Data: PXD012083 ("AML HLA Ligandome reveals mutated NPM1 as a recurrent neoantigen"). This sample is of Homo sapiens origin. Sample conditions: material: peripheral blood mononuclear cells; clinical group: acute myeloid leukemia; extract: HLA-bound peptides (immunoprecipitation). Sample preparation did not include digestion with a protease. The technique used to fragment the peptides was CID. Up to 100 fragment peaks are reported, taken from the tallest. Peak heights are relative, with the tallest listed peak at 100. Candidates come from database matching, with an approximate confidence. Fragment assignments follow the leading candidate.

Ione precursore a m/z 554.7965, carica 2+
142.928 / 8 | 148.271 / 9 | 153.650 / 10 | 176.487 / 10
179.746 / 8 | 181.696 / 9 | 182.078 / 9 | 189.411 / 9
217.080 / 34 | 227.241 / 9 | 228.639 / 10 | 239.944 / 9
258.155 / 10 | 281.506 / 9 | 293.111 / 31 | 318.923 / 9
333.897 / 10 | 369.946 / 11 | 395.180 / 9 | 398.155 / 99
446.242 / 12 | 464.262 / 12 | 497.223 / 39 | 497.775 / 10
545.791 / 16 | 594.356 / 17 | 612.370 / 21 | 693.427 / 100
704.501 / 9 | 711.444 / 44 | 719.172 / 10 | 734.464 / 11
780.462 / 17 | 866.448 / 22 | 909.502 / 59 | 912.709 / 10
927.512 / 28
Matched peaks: 182.078 [y1 +Y]; 398.155 [y3 +SE]; 497.223 [y4 +V]; 866.448 [y7 +KQI]; 612.370 [b5]; 711.444 [b6 +V]; 927.512 [b8 +SE]; 464.262 [b8²⁺]; 293.111 [y2-H2O]; 594.356 [b5-H2O]; 693.427 [b6-H2O]; 780.462 [b7-H2O]; 909.502 [b8-H2O]; 545.791 [precursor-H2O²⁺]; 217.080 [internal-SE]
Likeliest peptide: EIKQIVSEY
Reliability: 0.99
Modifications: none
Elemental formula: C50H81N11O17
Monoisotopic mass: 1107.5812 Da
Protein: Coiled-coil domain-containing protein 93 (CCDC93, Q567U6)
Residues: 285-293
Species: Homo sapiens
Measured neutral mass: 1107.578 Da
Order taken from the database: E1-I2, K3-I5, S7-E8